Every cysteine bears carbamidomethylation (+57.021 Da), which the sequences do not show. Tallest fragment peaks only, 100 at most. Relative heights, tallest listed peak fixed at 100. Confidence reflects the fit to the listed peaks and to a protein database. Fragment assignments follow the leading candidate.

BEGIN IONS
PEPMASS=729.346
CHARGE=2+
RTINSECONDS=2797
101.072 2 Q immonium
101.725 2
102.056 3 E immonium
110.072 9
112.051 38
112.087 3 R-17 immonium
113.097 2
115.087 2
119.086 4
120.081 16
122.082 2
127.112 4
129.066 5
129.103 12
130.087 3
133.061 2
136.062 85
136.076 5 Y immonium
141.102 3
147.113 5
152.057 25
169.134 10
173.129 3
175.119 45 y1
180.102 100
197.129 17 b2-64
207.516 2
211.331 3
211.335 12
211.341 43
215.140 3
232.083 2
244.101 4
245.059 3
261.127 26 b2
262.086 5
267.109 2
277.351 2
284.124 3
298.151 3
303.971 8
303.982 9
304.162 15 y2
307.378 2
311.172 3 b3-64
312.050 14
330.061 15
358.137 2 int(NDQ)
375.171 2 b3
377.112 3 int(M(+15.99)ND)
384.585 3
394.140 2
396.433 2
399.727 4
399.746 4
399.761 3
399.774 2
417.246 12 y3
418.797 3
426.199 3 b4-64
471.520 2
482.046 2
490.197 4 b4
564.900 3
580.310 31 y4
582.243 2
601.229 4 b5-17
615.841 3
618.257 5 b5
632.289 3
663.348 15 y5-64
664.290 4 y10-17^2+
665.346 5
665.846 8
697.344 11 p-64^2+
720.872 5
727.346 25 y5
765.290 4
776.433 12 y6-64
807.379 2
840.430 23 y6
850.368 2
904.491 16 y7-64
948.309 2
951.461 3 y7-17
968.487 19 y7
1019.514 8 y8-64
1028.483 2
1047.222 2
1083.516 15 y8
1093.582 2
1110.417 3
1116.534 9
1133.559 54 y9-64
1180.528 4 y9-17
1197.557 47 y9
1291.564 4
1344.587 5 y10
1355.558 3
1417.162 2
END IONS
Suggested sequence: IM(+15.99)NDQLM(+15.99)YLER (very strong, 99%)
Chemical formula: C61H100N16O21S2; Theoretical neutral mass: 1456.6690 Da; Organism: Mus musculus; Precursor neutral mass: 1456.677 Da

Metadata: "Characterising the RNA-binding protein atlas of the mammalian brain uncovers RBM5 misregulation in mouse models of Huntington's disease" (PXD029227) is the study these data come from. Species of origin: Mus musculus. Experimental condition: material: brain hemisphere dissociated cells; genotype: wild type (R6/2 littermate); treatment: UV cross-linked (254 nm); extract: oligo(dT) pull-down of RNA-bound peptides; method: Q Exactive HF, C18 nanoLC, DDA. The protease used was trypsin. Method used for fragmentation: HCD.